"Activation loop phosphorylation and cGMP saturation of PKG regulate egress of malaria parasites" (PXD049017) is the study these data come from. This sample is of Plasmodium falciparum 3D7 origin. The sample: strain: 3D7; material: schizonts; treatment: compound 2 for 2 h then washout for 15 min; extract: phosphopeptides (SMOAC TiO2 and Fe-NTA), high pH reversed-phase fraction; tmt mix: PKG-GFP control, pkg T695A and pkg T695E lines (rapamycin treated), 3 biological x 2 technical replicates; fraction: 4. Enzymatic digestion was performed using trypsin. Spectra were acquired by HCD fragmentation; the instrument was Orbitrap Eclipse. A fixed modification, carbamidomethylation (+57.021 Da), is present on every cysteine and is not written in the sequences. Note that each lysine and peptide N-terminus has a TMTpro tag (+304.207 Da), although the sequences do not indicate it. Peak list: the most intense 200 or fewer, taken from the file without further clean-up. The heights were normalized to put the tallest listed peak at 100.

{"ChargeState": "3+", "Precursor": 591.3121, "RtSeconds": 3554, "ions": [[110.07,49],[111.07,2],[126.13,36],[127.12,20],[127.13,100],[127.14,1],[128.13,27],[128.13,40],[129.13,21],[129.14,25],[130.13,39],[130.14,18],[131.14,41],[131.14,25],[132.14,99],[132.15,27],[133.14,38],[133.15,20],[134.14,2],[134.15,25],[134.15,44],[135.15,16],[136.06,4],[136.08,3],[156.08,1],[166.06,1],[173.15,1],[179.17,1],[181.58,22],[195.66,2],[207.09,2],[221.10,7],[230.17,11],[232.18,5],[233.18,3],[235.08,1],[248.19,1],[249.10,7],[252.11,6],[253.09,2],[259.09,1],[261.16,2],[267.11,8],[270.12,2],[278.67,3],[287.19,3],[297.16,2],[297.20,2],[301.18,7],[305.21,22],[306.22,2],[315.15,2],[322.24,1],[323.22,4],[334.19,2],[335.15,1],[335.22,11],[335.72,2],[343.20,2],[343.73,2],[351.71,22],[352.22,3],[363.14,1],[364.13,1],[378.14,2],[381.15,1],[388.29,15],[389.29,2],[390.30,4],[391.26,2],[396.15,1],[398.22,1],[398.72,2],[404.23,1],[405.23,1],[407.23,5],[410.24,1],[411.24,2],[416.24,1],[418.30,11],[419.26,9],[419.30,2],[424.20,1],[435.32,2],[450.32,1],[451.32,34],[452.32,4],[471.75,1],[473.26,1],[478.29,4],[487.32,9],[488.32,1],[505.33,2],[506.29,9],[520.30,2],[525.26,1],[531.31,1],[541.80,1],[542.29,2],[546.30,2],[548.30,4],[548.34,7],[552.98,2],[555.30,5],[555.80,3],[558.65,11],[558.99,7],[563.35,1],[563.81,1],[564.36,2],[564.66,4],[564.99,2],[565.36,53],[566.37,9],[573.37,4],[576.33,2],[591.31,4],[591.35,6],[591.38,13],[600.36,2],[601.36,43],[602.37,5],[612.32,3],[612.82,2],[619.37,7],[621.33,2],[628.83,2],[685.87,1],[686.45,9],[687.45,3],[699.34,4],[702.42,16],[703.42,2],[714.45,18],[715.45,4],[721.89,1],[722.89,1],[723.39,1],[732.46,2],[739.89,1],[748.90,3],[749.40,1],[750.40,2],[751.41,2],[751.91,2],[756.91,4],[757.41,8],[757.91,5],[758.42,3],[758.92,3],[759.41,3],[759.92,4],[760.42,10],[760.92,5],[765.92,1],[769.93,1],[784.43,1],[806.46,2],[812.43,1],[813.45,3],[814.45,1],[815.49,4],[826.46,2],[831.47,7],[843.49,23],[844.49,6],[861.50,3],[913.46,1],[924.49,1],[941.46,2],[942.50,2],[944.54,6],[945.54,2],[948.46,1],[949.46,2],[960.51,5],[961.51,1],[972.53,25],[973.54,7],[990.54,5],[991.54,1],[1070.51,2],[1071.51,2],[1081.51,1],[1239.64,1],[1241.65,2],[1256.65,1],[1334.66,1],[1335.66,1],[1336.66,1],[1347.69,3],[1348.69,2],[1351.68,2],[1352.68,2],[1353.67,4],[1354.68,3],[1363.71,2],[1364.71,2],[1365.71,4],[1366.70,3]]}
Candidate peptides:
  IS[Phospho]NLEEHNK | 0.99
Elemental formula: C61[13C]14H125N16[15N]4O26P
Precursor error: -1.0 ppm
Matched intensity: 75%
Bonds covered: 7 of 8
Protein's organism: Plasmodium falciparum
Neutral mass: 1770.914 Da
Order taken from the database: S2-N3
Annotation:
immonium H 110.07
immonium H 13C 111.07
tag reporter 126.13
tag reporter 127.12
tag reporter 127.13
tag reporter 127.14
tag reporter 128.13
tag reporter 128.13
tag reporter 129.13
tag reporter 129.14
tag reporter 130.13
tag reporter 130.14
tag reporter 131.14
tag reporter 131.14
tag reporter 132.14
tag reporter 132.15
tag reporter 133.14
tag reporter 133.15
tag reporter 134.14
tag reporter 134.15
tag reporter 134.15
tag reporter 135.15
internal-EH-H2O 249.10
internal-HN 252.11
internal-EE 259.09
internal-EH 267.11
cleaved tag 305.21
cleaved tag 13C 306.22
y3-NH3^2 343.20
y3^2 351.71
y3^2 13C 352.22
internal-EHN-H2O 363.14
internal-EEH-H2O 378.14
internal-EHN 381.15
a1 390.30
internal-EEH 396.15
y4-H2O^2 407.23
y4^2 416.24
b1 418.30
b1 13C 419.30
y1 451.32
y1 13C 452.32
y5-H2O^2 471.75
b2-H3PO4 487.32
b2-H3PO4 13C 488.32
y2-NH3 548.34
b7-H3PO4^2 555.30
b7-H3PO4^2 13C 555.80
precursor-H3PO4^3 558.65
precursor-H3PO4^3 13C 558.99
y2 565.36
y2 13C 566.37
b3-H3PO4 601.36
b3-H3PO4 13C 602.37
b8-H3PO4^2 612.32
y8-H3PO4^2 628.83
b3 699.34
y3 702.42
y3 13C 703.42
b4-H3PO4 714.45
b4-H3PO4 13C 715.45
a4 784.43
b4 812.43
y4-H2O 813.45
y4-H2O 13C 814.45
y4 831.47
b5-H3PO4 843.49
b5-H3PO4 13C 844.49
b5 941.46
y5-H2O 942.50
y5 960.51
y5 13C 961.51
b6-H3PO4 972.53
b6-H3PO4 13C 973.54
b6 1070.51
b6 13C 1071.51
y8-H3PO4 1256.65